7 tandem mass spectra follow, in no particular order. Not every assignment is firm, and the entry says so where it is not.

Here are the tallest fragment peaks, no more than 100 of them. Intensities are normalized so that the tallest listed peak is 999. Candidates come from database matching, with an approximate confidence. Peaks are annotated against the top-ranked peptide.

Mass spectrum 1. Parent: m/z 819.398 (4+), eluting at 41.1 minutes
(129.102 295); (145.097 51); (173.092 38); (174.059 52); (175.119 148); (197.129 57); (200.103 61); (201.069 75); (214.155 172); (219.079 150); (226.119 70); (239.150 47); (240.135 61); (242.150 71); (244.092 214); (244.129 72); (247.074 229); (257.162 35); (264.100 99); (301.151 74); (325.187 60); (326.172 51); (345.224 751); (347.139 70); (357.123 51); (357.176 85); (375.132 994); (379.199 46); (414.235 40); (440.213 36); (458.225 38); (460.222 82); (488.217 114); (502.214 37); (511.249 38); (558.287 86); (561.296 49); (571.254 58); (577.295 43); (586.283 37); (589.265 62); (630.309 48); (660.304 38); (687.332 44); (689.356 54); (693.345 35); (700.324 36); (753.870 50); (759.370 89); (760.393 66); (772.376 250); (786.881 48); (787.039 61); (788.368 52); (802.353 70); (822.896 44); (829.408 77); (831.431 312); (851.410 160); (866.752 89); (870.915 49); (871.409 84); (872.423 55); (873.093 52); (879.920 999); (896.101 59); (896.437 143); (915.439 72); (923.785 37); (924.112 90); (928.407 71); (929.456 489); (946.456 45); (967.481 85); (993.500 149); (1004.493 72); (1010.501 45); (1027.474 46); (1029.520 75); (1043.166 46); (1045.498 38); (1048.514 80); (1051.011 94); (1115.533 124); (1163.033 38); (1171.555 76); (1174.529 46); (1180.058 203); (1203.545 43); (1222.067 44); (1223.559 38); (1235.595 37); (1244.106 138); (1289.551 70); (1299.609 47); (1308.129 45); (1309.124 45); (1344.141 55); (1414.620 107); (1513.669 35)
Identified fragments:
* 175.119 = y1 +R
* 345.224 = y3 +GL
* 561.296 = y5 +TD
* 689.356 = y6 +Q
* 760.393 = y7 +A
* 831.431 = y8 +A
* 946.456 = y9 +D
* 772.376 = y14²⁺
* 822.896 = y15²⁺ +T
* 851.410 = y16²⁺ +G
* 879.920 = y17²⁺ +G
* 929.456 = y18²⁺ +V
* 993.500 = y19²⁺ +K
* 1051.011 = y20²⁺ +D
* 1115.533 = y21²⁺ +E
* 1180.058 = y22²⁺ +E
* 787.039 = y22³⁺
* 1244.106 = y23²⁺ +K
* 1308.129 = y24²⁺ +Q
* 872.423 = y24³⁺
* 896.101 = y25³⁺ +A
* 967.481 = y27³⁺ +IT
* 1048.514 = y29³⁺ +DQ
* 247.074 = b2 +MD
* 375.132 = b3 +Q
* 488.217 = b4 +I
* 589.265 = b5 +T
* 660.304 = b6 +A
* 1045.498 = b9 +QKE
* 1174.529 = b10 +E
* 870.915 = y17-H2O²⁺
* 871.409 = y17-NH3²⁺
* 1171.555 = y22-NH3²⁺
* 1235.595 = y23-NH3²⁺
* 1299.609 = y24-NH3²⁺
* 357.123 = b3-H2O
* 571.254 = b5-H2O
* 700.324 = b12-H2O²⁺
* 219.079 = a2
* 347.139 = a3
* 460.222 = a4
* 145.097 = int(TA-CO)
* 173.092 = int(TA)
* 200.103 = int(AQ)
* 214.155 = int(QI-CO)
* 242.150 = int(QI)
* 244.092 = int(DQ)
* 244.129 = int(DK)
* 257.162 = int(QK)
* 301.151 = int(TAQ)
* 357.176 = int(DQI)
* 414.235 = int(QITA)
* 458.225 = int(DQIT)
* 502.214 = int(KEED)
* 896.437 = y25³⁺ iso1
Leading candidate: MDQITAQKEEDKVGGTPSREQDAAQTDGLR
Chance of being right: 99%
Also possible: none
Matched intensity: 73%
Organism: Homo sapiens
Precursor neutral mass: 3273.563 Da

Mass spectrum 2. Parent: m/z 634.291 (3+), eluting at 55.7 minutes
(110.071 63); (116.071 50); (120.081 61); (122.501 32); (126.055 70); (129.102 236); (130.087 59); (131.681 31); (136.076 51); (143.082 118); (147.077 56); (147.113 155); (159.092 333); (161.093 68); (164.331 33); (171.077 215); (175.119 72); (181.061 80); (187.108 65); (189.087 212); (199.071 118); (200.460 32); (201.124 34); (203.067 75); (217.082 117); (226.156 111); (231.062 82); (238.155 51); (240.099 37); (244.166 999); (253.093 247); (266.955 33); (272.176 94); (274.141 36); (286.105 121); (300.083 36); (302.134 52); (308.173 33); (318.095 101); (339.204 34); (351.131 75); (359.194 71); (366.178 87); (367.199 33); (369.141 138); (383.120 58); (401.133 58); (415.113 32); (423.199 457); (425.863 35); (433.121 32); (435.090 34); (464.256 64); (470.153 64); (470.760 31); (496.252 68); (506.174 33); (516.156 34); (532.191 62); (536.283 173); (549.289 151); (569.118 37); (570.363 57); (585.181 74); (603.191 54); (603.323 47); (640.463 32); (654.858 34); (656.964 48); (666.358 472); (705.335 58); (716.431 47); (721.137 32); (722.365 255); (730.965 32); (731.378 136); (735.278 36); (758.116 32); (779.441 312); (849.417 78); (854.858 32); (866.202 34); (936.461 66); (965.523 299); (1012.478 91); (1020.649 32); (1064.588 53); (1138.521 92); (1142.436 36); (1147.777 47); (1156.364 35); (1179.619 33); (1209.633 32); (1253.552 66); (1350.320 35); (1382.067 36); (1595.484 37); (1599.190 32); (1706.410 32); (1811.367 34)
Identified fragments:
* 147.113 = y1 +K
* 244.166 = y2 +P
* 359.194 = y3 +D
* 496.252 = y4 +H
* 666.358 = y6 +GL
* 779.441 = y7 +I
* 965.523 = y8 +W
* 1064.588 = y9 +V
* 1179.619 = y10 +N(+0.98)
* 217.082 = b2 +ES
* 129.102 = y1-H2O
* 130.087 = y1-NH3
* 226.156 = y2-H2O
* 199.071 = b2-H2O
* 286.105 = b3-H2O
* 189.087 = a2
* 300.083 = int(DDS-H2O)
* 302.134 = int(SN(+0.98)V)
* 308.173 = int(GLH)
* 318.095 = int(DDS)
* 366.178 = int(LHD)
* 423.199 = int(GLHD)
* 433.121 = int(DDSN(+0.98))
* 110.071 = immonium H
* 159.092 = immonium W
Leading candidate: ESSTDDSN(+0.98)VWIGLHDPK
Chance of being right: 99%
Also possible: none
Matched intensity: 50%
Organism: Homo sapiens
Precursor neutral mass: 1899.851 Da

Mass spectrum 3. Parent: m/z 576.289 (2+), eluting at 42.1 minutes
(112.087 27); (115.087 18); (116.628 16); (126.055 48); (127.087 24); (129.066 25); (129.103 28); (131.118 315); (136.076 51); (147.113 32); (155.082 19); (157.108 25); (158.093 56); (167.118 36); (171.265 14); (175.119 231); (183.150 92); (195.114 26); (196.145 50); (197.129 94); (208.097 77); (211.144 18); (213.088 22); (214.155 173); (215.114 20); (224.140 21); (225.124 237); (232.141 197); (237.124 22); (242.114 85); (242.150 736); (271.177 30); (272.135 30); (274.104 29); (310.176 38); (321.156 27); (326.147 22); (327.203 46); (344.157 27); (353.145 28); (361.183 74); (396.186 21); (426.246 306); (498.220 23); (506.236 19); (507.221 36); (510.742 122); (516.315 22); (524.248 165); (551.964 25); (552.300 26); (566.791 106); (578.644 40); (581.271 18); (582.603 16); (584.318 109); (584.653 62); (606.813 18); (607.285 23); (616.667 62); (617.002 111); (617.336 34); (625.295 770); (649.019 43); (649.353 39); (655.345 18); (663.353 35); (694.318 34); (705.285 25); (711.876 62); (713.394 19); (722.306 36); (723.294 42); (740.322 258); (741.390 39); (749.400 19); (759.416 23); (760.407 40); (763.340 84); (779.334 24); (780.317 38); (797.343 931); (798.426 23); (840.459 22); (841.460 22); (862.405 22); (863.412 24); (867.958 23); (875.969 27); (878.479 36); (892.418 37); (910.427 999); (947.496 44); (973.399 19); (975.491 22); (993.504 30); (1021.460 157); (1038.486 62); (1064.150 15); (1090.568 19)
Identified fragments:
* 175.119 = y1 +R
* 232.141 = y2 +G
* 361.183 = y3 +E
* 524.248 = y4 +Y
* 625.295 = y5 +T
* 740.322 = y6 +N(+0.98)
* 797.343 = y7 +G
* 910.427 = y8 +I
* 1038.486 = y9 +Q
* 242.150 = b2 +IQ
* 157.108 = y1-H2O
* 158.093 = y1-NH3
* 215.114 = y2-NH3
* 344.157 = y3-NH3
* 506.236 = y4-H2O
* 507.221 = y4-NH3
* 607.285 = y5-H2O
* 722.306 = y6-H2O
* 723.294 = y6-NH3
* 779.334 = y7-H2O
* 780.317 = y7-NH3
* 892.418 = y8-H2O
* 1021.460 = y9-NH3
* 510.742 = y9-H2O²⁺
* 224.140 = b2-H2O
* 225.124 = b2-NH3
* 214.155 = a2
* 274.104 = int(GN(+0.98)T)
* 112.087 = immonium R-NH3
* 136.076 = immonium Y
Leading candidate: IQIGN(+0.98)TYEGR
Chance of being right: 99%
Also possible: none
Matched intensity: 64%
Organism: Homo sapiens
Precursor neutral mass: 1150.563 Da

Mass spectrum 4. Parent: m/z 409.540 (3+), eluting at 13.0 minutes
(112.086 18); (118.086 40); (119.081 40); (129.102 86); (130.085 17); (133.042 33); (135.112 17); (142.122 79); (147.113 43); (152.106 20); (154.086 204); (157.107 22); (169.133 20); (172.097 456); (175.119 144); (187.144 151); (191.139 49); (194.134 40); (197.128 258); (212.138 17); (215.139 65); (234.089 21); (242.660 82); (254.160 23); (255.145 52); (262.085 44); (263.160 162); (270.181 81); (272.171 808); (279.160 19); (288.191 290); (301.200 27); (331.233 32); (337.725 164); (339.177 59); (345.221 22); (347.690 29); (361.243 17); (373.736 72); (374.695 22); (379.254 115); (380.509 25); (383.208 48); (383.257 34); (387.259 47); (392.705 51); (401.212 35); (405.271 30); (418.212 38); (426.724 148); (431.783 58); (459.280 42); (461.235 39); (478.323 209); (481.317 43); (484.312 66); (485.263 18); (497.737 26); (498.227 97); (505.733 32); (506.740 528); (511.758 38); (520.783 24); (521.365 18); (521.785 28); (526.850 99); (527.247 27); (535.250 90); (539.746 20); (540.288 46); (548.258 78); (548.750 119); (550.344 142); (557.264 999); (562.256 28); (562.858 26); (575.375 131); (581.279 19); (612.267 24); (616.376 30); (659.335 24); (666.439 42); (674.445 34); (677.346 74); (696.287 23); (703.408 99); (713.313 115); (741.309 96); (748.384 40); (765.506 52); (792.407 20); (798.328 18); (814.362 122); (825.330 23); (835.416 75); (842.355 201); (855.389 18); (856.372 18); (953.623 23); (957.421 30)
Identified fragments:
* 175.119 = y1 +R
* 272.171 = y2 +P
* 401.212 = y3 +E
* 279.160 = y4²⁺ +R
* 347.690 = y5²⁺ +H
* 383.208 = y6²⁺ +A
* 426.724 = y7²⁺ +S
* 506.740 = y8²⁺ +C(+57.02)
* 557.264 = y9²⁺ +T
* 215.139 = b2 +IT
* 157.107 = y1-H2O
* 254.160 = y2-H2O
* 255.145 = y2-NH3
* 540.288 = y4-NH3
* 677.346 = y5-NH3
* 339.177 = y5-NH3²⁺
* 748.384 = y6-NH3
* 374.695 = y6-NH3²⁺
* 835.416 = y7-NH3
* 418.212 = y7-NH3²⁺
* 497.737 = y8-H2O²⁺
* 498.227 = y8-NH3²⁺
* 548.258 = y9-H2O²⁺
* 548.750 = y9-NH3²⁺
* 197.128 = b2-H2O
* 187.144 = a2
* 234.089 = int(TC(+57.02)-CO)
* 262.085 = int(TC(+57.02))
* 112.086 = immonium R-NH3
* 133.042 = immonium C(cam)
Leading candidate: ITC(+57.02)SAHREPR
Chance of being right: 99%
Also possible: none
Matched intensity: 47%
Organism: Homo sapiens
Precursor neutral mass: 1225.598 Da

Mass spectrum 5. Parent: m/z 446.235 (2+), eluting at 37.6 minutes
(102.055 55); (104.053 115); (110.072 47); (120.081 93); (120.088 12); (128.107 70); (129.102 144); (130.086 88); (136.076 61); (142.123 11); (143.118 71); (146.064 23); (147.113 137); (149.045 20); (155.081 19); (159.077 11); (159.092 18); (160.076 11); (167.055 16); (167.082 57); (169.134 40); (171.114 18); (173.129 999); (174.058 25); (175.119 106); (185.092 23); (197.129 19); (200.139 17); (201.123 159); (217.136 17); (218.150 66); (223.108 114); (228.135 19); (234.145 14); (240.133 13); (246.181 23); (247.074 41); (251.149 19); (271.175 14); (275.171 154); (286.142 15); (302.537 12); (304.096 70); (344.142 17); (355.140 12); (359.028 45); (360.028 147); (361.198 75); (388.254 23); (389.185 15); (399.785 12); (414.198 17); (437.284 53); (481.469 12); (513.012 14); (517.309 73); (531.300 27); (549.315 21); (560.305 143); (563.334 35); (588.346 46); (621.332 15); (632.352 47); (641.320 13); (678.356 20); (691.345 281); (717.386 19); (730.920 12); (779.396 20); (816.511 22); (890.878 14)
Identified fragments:
* 147.113 = y1 +K
* 218.150 = y2 +A
* 275.171 = y3 +G
* 388.254 = y4 +L
* 560.305 = y6 +DG
* 691.345 = y7 +M
* 201.123 = b2 +SL
* 129.102 = y1-H2O
* 130.086 = y1-NH3
* 200.139 = y2-H2O
* 173.129 = a2
* 143.118 = int(GL-CO)
* 171.114 = int(GL)
* 228.135 = int(GLG)
* 247.074 = int(MD)
* 286.142 = int(DGL)
* 304.096 = int(MDG)
* 104.053 = immonium M
Leading candidate: SLMDGLGAK
Chance of being right: 99%
Also possible: none
Matched intensity: 59%
Organism: Homo sapiens
Precursor neutral mass: 890.455 Da

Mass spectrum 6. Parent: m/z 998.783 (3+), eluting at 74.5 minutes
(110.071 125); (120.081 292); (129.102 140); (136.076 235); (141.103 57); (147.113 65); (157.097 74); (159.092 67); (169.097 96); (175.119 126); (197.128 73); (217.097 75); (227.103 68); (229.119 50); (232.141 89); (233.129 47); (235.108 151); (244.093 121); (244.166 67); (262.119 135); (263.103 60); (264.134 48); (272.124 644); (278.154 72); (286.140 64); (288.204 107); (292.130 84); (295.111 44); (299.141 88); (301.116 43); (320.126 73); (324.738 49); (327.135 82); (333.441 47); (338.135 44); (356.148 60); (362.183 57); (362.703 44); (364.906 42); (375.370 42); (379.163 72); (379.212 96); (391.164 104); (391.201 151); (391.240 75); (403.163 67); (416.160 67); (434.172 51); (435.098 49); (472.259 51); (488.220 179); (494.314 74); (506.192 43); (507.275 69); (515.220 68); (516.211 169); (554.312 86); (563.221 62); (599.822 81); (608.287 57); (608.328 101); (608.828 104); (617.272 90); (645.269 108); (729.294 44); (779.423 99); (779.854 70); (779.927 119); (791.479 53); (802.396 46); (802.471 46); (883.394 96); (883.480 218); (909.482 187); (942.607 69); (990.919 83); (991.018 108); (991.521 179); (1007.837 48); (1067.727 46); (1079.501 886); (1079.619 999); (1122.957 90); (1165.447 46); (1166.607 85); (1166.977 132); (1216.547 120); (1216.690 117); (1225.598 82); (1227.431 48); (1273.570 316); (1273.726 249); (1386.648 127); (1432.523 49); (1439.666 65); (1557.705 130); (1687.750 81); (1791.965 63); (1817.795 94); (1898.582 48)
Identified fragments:
* 175.119 = y1 +R
* 232.141 = y2 +G
* 379.212 = y3 +F
* 507.275 = y4 +Q
* 157.097 = b2 +VG
* 272.124 = b3 +D
* 362.183 = y3-NH3
* 515.220 = b5-H2O
* 516.211 = b5-NH3
* 129.102 = a2
* 110.071 = immonium H
* 120.081 = immonium F
* 136.076 = immonium Y
Leading candidate: VGDFNESTYYMEGN(+0.98)LGHPVFQTQFGR
Chance of being right: 25%
Also possible: VGDFN(+0.98)ESTYYMEGNLGHPVFQTQFGR [15%]; VGDFNESTYYMEGNLGHPVFQ(+0.98)TQFGR [15%]
The fragments leave the site open.
Precursor neutral mass: 2993.327 Da

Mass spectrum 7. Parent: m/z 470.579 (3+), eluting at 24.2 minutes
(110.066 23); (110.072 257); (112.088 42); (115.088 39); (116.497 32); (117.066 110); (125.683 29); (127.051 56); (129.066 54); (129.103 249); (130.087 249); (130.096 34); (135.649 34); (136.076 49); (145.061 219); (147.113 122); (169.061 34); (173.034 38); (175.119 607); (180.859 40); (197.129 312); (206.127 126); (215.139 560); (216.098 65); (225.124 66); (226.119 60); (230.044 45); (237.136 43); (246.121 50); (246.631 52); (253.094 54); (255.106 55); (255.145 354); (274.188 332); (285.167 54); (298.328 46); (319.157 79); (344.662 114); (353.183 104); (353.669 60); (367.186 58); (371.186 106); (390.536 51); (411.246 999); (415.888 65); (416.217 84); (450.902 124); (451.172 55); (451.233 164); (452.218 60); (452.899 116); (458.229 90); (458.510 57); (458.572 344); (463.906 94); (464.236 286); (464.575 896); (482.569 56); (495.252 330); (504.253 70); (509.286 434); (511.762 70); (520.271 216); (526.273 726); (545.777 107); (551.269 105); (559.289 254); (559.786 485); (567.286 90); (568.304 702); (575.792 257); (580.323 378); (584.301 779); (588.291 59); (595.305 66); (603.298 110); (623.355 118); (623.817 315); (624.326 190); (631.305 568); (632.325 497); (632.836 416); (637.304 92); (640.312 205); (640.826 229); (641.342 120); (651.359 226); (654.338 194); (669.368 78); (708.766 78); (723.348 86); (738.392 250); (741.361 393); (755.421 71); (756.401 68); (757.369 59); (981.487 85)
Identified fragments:
* 175.119 = y1 +R
* 274.188 = y2 +V
* 411.246 = y3 +H
* 206.127 = y3²⁺
* 526.273 = y4 +D
* 654.338 = y5 +Q
* 741.361 = y6 +S
* 520.271 = y9²⁺ +RAA
* 584.301 = y10²⁺ +Q
* 371.186 = b3 +ELQ
* 669.368 = b6 +RAA
* 756.401 = b7 +S
* 637.304 = y5-NH3
* 319.157 = y5-NH3²⁺
* 723.348 = y6-H2O
* 511.762 = y9-NH3²⁺
* 575.792 = y10-NH3²⁺
* 632.325 = y11-NH3²⁺
* 225.124 = b2-H2O
* 353.183 = b3-H2O
* 509.286 = b4-H2O
* 255.145 = b4-H2O²⁺
* 580.323 = b5-H2O
* 651.359 = b6-H2O
* 738.392 = b7-H2O
* 981.487 = b9-H2O
* 215.139 = a2
* 464.575 = precursor-H2O³⁺
* 216.098 = int(SQ)
* 237.136 = int(HV)
* 253.094 = int(DH)
* 285.167 = int(QR)
* 110.072 = immonium H
* 112.088 = immonium R-NH3
Leading candidate: ELQRAASQDHVR
Chance of being right: 99%
Also possible: none
Matched intensity: 53%
Organism: Homo sapiens
Precursor neutral mass: 1408.715 Da

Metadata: Sample species: Homo sapiens. Proteins were subjected to digestion with trypsin. Note that fragmentation was by HCD.